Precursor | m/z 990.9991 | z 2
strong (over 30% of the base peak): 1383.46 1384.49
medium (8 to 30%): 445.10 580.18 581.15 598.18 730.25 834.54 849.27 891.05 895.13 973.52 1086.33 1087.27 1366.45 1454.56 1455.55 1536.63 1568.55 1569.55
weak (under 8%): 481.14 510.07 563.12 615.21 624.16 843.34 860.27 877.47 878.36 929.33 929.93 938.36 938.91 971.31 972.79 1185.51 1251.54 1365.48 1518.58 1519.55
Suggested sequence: VTIVNAPTVDQLDAVHDSS - very high, 99%
Elemental formula: C84H137N23O32
Mass error: +1.8 ppm
Bonds covered: 13 of 18
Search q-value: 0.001
Residues whose order the peaks leave open: V1-T2, P7-T8, A14-V15, H16-S18
What each peak is:
mz,ion
445.10,y4
510.07,b5-NH3
580.18,b6-H2O
581.15,b6-NH3
598.18,b6
615.21,y6
730.25,y7
834.54,y16²⁺
843.34,y8
877.47,b9-H2O
891.05,y17²⁺
938.36,b18²⁺
971.31,y9
1086.33,y10
1087.27,y10 iso1
1185.51,y11
1251.54,b12
1365.48,y13-H2O
1366.45,y13-NH3 or b13
1383.46,y13
1384.49,y13 iso1
1454.56,y14
1455.55,y14 iso1
1518.58,b15-H2O
1519.55,b15-H2O iso1
1536.63,b15
1568.55,y15
1569.55,y15 iso1

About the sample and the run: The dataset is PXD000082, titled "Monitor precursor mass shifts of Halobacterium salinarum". Organisms in this study: Halobacterium salinarum and Homo sapiens. The study monitors systematic precursor mass shifts in high-resolution LC-MS/MS proteomics data, using tryptic digests of Halobacterium salinarum NRC-1 lysates, including a gas vesicle-depleted lysate, and human lung adenocarcinoma cell line lysates. This run is a gas vesicle-depleted lysate of H. salinarum NRC-1. Experimental condition: strain: NRC-1; material: gas vesicle-depleted cell lysate; medium: complex Halobacterium medium with trace metals (CM+). Digested with trypsin. Setup: LTQ Orbitrap, CID. Fragment m/z values are accurate only to about 0.5.